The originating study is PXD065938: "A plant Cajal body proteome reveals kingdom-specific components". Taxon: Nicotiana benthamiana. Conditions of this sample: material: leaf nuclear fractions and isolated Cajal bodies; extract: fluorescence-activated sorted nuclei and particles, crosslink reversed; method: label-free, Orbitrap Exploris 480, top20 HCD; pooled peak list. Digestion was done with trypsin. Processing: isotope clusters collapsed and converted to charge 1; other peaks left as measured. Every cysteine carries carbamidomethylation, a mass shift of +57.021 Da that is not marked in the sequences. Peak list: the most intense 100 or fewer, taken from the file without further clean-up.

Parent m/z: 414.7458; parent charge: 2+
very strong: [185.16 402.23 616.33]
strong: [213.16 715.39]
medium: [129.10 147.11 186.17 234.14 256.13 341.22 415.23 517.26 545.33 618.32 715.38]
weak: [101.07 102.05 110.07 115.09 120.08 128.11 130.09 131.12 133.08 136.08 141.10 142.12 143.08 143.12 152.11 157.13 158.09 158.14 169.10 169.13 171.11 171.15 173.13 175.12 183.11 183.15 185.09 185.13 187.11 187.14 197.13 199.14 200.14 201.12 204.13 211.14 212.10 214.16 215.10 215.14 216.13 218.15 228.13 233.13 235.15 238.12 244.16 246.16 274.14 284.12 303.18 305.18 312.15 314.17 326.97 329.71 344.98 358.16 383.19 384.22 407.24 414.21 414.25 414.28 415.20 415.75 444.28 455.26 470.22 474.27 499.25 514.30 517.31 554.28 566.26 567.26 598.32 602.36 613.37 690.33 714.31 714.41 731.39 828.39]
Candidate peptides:
- LVVDPASK, 0.99
PTMs: none; Elemental formula: C37H65N9O12; Theoretical neutral mass: 827.4753 Da; Error: +2.1 ppm; Bonds covered: 7 of 7; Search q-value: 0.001; Observed mass: 827.477 Da; Order taken from the database: none
Identified fragments:
* 402.23 = y4
* 185.16 = a2
* 616.33 = y6
* 213.16 = b2
* 715.39 = y7
* 517.26 = y5
* 234.14 = y2
* 129.10 = y1-H2O
* 147.11 = y1
* 186.17 = a2 iso1
* 256.13 = PAS internal
* 384.22 = y4-H2O
* 169.10 = PA internal
* 130.09 = y1-NH3
* 305.18 = y3
* 214.16 = b2 iso1
* 171.15 = VV-CO internal
* 215.10 = VD internal
* 216.13 = y2-H2O
* 199.14 = VV internal
* 383.19 = VDPA internal
* 499.25 = y5-H2O
* 312.15 = VDP internal
* 284.12 = DPA internal
* 141.10 = PA-CO internal
* 238.12 = PAS-H2O internal
* 187.11 = VD-CO internal
* 598.32 = y6-H2O
* 235.15 = y2 iso1